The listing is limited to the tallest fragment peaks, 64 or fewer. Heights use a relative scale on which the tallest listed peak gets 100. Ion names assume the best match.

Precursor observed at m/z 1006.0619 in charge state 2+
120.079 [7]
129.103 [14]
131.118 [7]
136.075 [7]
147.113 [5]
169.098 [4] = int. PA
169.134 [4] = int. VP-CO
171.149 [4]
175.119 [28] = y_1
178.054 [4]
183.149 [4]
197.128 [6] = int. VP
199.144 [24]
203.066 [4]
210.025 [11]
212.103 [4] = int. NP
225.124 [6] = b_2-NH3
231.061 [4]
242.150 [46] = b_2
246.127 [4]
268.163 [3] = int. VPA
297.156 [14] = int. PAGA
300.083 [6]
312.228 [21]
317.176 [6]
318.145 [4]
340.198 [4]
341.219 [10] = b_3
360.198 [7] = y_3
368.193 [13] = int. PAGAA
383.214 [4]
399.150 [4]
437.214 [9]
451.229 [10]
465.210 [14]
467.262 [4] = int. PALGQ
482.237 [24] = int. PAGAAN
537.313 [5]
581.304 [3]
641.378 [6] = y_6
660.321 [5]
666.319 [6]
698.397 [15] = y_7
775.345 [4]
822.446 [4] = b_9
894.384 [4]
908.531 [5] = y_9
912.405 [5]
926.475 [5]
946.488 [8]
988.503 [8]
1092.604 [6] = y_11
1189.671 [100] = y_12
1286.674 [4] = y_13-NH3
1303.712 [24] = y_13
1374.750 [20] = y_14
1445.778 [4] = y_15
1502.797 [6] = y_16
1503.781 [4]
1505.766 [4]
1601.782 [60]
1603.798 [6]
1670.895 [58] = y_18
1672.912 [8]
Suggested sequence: LQVPAGAANPSPPIGPALGQR
Confidence in the match: 99%
Could also be: -
Modified residues: none; Theoretical neutral mass: 2010.1011 Da; Bond coverage: 13 of 20; Observed mass: 2010.109 Da

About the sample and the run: Peptides were produced with trypsin as the protease. The instrument was Q Exactive.